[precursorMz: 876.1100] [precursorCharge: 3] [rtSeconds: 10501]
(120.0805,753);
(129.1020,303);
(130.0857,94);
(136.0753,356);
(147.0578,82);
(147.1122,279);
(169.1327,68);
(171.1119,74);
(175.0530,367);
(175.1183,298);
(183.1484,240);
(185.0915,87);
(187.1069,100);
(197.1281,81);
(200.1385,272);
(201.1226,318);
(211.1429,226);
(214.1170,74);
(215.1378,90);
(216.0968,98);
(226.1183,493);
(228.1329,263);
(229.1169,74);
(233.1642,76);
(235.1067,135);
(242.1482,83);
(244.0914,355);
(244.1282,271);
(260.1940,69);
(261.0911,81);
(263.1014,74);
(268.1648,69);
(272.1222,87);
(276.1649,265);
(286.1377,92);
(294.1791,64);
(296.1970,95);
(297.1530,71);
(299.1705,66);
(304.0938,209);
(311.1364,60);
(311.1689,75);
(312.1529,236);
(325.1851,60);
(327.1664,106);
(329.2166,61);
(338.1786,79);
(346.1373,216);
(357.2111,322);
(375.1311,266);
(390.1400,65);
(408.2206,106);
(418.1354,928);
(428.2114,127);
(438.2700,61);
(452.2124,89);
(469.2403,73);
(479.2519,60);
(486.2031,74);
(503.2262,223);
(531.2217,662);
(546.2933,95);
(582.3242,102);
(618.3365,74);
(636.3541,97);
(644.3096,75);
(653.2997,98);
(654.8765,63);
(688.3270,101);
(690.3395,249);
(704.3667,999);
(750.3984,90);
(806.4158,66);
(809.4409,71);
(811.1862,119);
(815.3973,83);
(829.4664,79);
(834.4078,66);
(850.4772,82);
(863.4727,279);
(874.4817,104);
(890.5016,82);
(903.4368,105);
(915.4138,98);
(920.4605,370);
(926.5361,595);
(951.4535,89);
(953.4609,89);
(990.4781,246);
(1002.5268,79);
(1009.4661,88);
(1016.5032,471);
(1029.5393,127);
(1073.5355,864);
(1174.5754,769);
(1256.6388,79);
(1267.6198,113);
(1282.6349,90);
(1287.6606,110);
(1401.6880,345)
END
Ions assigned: imm F = 120.0805, y1-H2O = 129.1020, y1-NH3 = 130.0857, a1 = 147.0578, y1 = 147.1122, b1 = 175.0530, y2 = 294.1791, internal PQA = 297.1530, b2 = 304.0938, internal NPL = 325.1851, a3 = 390.1400, y3 = 408.2206, b3 = 418.1354, internal NPLL = 438.2700, y4 = 479.2519, a4 = 503.2262, b4 = 531.2217, b5 = 644.3096, y6 = 704.3667, y7-NH3 = 815.3973, y9 = 1016.5032, y10 = 1073.5355, y11 = 1174.5754, y12 = 1287.6606, y13 = 1401.6880
Matches:
1. [Carbamyl]-MENILSGNPLLNLTGPSQPQANFK (99%)
Modifications: carbamylation on the N-terminus | Theoretical neutral mass: 2625.3221 Da | Precursor mass error: -5.3 ppm | Explained intensity: 43% | Protein: Spliceosome-associated protein CWC15 homolog (CWC15, Q9P013) | Residues: 160-183 | Stretches of unproven order: S6-L11, P16-Q18, P19-Q20

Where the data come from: The sample was sourced from Homo sapiens. Sample details: run type: fraction series; strain: HEK293; material: cells; dose: 1 mg peptide; fraction: 01. The peptides come from proteins digested with trypsin. How were the ions fragmented? By HCD.